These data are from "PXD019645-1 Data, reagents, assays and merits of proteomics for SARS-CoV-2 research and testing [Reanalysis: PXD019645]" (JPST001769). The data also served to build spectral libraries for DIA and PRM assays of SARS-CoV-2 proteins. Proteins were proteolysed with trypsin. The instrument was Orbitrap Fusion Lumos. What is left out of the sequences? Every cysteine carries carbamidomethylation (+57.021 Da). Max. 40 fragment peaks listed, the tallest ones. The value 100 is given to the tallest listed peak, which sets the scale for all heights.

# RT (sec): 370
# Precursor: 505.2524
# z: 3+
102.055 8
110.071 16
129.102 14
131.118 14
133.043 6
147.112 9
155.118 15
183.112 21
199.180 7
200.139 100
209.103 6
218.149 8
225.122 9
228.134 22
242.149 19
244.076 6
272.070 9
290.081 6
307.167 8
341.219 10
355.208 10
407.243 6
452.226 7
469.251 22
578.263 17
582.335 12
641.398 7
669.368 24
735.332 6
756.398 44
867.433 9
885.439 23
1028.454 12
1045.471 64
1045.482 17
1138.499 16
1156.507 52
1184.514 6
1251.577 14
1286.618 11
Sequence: NLLQCESSLNHAK (0.99)
Formula: C62H104N20O22S
Calculated monoisotopic mass: 1512.7355 Da
Precursor error: -0.1 ppm
Bond coverage: 11 of 12
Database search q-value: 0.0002
Order not fixed by the main ion series: N1-L2
Identified fragments: y1 (147.11) | y2 (218.15) | y3 (355.21) | y4 (469.25) | y5 (582.34) | y6 (669.37) | y7 (756.40) | y8 (885.44) | y9 (1045.47) | y11 (1286.62) | b2 (228.13) | b3 (341.22) | y1-H2O (129.10) | y4-NH3 (452.23) | y8-H2O (867.43) | y10-NH3 (1156.51) | y10-H2O(2+) (578.26) | a2 (200.14) | int HA (209.10) | int LQ (242.15) | int CE-H2O (272.07) | int CE (290.08) | imm. E (102.06) | imm. H (110.07) | imm. C(cam) (133.04)